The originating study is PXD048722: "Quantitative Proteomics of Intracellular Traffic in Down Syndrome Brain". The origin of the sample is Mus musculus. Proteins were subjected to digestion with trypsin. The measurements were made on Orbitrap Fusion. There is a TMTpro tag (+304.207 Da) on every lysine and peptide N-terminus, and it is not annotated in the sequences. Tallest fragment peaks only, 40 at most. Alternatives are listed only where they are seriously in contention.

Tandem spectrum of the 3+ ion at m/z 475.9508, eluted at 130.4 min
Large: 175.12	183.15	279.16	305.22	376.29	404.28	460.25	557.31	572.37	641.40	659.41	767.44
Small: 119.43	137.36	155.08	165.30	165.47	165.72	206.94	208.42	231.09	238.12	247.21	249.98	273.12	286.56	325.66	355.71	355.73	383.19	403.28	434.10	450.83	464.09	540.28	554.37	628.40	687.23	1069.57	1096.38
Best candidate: VPASPLPGLDR, secure, 99%
PTMs: only the fixed ones
Molecular formula: C58[13C]7H109N15[15N]2O18
Calculated mass: 1424.8312 Da
Precursor error: -0.4 ppm
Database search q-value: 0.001
Neutral mass: 1424.831 Da
Annotated peaks:
mz,ion
155.08,PG internal
175.12,y1
273.12,y2-NH3
279.16,y5^2
305.22,whole tag
376.29,a1
383.19,PGLD internal
404.28,b1
460.25,y4
540.28,y5-NH3
554.37,b3-H2O
557.31,y5
572.37,b3
641.40,b4-H2O
659.41,b4
767.44,y7